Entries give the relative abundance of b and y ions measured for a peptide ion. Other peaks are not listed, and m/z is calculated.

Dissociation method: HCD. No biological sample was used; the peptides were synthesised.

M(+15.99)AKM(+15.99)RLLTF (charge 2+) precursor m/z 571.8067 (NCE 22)
489.27:100.0 [b8^2]
438.74:72.0 [b7^2]
267.13:29.5 [y2]
462.77:16.6 [y7^2]
876.48:12.4 [b7]
219.08:11.2 [b2]
796.44:10.9 [y6]
924.53:7.6 [y7]
166.09:7.6 [y1]
382.20:6.8 [b6^2]
347.17:6.1 [b3]
649.40:5.1 [y5]
763.40:4.6 [b6]
380.22:4.2 [y3]
398.72:2.9 [y6^2]
650.31:1.8 [b5]
995.57:1.4 [y8]
494.21:1.3 [b4]

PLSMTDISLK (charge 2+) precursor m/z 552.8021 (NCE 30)
894.46:100.0 [y8]
1007.54:29.4 [y9]
211.14:28.5 [b2]
676.39:11.0 [y6]
460.31:10.9 [y4]
807.43:10.6 [y7]
347.23:10.2 [y3]
298.18:9.4 [b3]
147.11:5.7 [y1]
645.29:4.9 [b6]
260.20:3.2 [y2]
575.34:3.1 [y5]
845.41:1.4 [b8]
429.22:0.7 [b4]
758.38:0.7 [b7]
504.28:0.4 [y9^2]

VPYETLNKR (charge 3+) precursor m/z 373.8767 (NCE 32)
760.43:100.0 [y6]
631.39:94.5 [y5]
923.49:69.6 [y7]
417.26:46.0 [y3]
175.12:40.8 [y1]
462.25:35.9 [y7^2]
530.34:28.8 [y4]
303.21:17.8 [y2]
510.78:15.1 [y8^2]
316.20:13.2 [y5^2]
380.72:10.3 [y6^2]
209.13:4.1 [y3^2]
197.13:4.0 [b2]
265.67:2.8 [y4^2]
489.23:1.5 [b4]
590.28:0.8 [b5]
360.19:0.5 [b3]

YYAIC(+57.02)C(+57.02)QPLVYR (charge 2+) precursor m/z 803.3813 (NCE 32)
327.13:100.0 [b2]
1095.51:98.5 [y8]
398.17:72.6 [b3]
647.39:59.4 [y5]
1279.63:44.9 [y10]
935.48:43.7 [y7]
1208.59:37.2 [y9]
338.18:28.9 [y2]
775.45:17.6 [y6]
175.12:13.9 [y1]
437.25:11.8 [y3]
548.26:7.3 [y8^2]
550.33:3.4 [y4]
511.26:2.6 [b4]
1442.69:1.7 [y11]
959.38:0.9 [b7]
604.80:0.8 [y9^2]
671.29:0.8 [b5]
468.24:0.6 [y7^2]

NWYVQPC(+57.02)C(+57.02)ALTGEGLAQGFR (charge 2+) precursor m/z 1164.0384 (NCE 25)
1636.76:100.0 [y15]
464.19:52.0 [b3]
563.26:29.3 [b4]
301.13:28.3 [b2]
818.88:19.8 [y15^2]
1764.82:19.6 [y16]
691.32:14.2 [b5]
1035.52:12.5 [y10]
882.91:12.3 [y16^2]
934.47:11.3 [y9]
748.41:9.1 [y7]
1013.98:7.9 [y18^2]
1863.88:7.1 [y17]
379.21:6.9 [y3]
578.30:6.2 [y5]
1148.61:5.7 [y11]
1539.70:5.7 [y14]
1379.67:4.5 [y13]
507.27:4.1 [y4]
1219.64:3.9 [y12]
932.45:2.7 [y17^2]
1107.02:2.4 [y19^2]
877.45:1.8 [y8]
175.12:1.7 [y1]

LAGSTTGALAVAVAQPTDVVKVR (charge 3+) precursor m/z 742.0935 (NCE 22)
1020.58:100.0 [y21^2]
847.50:48.4 [y17^2]
185.13:45.5 [b2]
898.03:39.6 [y18^2]
948.55:32.4 [y19^2]
1056.09:21.2 [y22^2]
783.47:14.2 [y15^2]
242.15:13.4 [b3]
726.93:13.1 [y14^2]
556.82:12.6 [y10^2]
329.18:10.3 [b4]
992.07:9.2 [y20^2]
457.28:8.4 [y8^2]
691.41:8.3 [y13^2]
818.99:7.4 [y16^2]
1112.63:6.6 [b13]
1112.64:6.6 [y10]
1041.61:5.0 [y9]
641.88:4.9 [y12^2]
1013.56:4.5 [b12]
531.28:3.9 [b6]
430.23:3.2 [b5]
521.31:2.7 [y9^2]

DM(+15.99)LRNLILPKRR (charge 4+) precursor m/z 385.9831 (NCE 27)
426.95:100.0 [y10^3]
391.77:47.9 [y6^2]
335.23:44.9 [y5^2]
389.26:27.6 [y9^3]
278.69:22.4 [y4^2]
505.34:12.1 [y8^2]
475.97:10.1 [y11^3]
448.31:8.6 [y7^2]
175.12:8.0 [y1]
263.07:7.5 [b2]
556.37:6.1 [y4]
646.30:6.0 [b5]
266.63:3.1 [b4^2]
759.38:2.7 [b6]
323.65:2.6 [b5^2]
380.19:1.8 [b6^2]
532.25:1.3 [b4]
299.21:1.1 [y7^3]
337.23:0.7 [y8^3]
459.32:0.7 [y3]
223.82:0.6 [y5^3]
669.45:0.5 [y5]
261.52:0.5 [y6^3]
872.47:0.4 [b7]
331.22:0.4 [y2]
376.15:0.4 [b3]
166.11:0.3 [y2^2]